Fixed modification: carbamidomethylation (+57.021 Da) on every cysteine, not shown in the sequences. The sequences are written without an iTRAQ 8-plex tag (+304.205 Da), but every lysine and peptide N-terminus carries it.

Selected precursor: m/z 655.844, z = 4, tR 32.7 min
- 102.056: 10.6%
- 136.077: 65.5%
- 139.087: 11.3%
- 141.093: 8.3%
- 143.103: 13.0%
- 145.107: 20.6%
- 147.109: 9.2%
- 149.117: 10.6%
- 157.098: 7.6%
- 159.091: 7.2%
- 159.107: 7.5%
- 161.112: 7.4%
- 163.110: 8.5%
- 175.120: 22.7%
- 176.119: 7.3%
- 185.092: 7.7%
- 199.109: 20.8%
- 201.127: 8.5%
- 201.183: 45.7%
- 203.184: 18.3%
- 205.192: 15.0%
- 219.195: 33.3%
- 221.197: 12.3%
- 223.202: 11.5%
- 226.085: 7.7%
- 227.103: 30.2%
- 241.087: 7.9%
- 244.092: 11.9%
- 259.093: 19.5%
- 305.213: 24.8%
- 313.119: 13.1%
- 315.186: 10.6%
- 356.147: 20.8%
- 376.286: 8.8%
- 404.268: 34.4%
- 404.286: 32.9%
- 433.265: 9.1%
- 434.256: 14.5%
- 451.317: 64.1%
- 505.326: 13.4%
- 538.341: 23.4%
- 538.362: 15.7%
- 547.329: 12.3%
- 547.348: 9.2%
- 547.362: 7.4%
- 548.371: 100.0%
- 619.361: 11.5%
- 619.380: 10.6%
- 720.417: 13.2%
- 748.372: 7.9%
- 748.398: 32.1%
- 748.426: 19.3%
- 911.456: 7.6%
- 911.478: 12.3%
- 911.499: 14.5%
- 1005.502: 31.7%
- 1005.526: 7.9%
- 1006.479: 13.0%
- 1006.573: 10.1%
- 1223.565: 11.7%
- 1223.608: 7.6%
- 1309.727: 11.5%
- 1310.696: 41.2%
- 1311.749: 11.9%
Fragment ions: 451.317 is y1 +K; 548.371 is y2 +P; 404.286 is b1 +V; 505.326 is b2 +T; 619.380 is b3 +N; 748.426 is b4 +E; 911.478 is b5 +Y; 1223.565 is b8-H2O; 376.286 is a1; 720.417 is a4; 356.147 is internal PEE; 102.056 is imm(E); 136.077 is imm(Y); 305.213 is cleaved tag
First choice: VTNEYNESLLYSPEEPK - 90%
Modified residues: only the fixed ones
Elemental formula: C103[13C]14H182N26[15N]2O39
Calculated mass: 2619.3529 Da
Intensity explained: 35%
Backbone bonds with an ion: 7 of 16
Residues the ladder does not order: N6-E15

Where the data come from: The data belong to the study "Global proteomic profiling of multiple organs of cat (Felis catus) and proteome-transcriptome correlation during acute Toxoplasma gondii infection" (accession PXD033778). The sample derives from Felis catus. Experimental condition: time: 7 days post-infection. The peptides come from proteins digested with trypsin. Note that the instrument was TripleTOF 5600.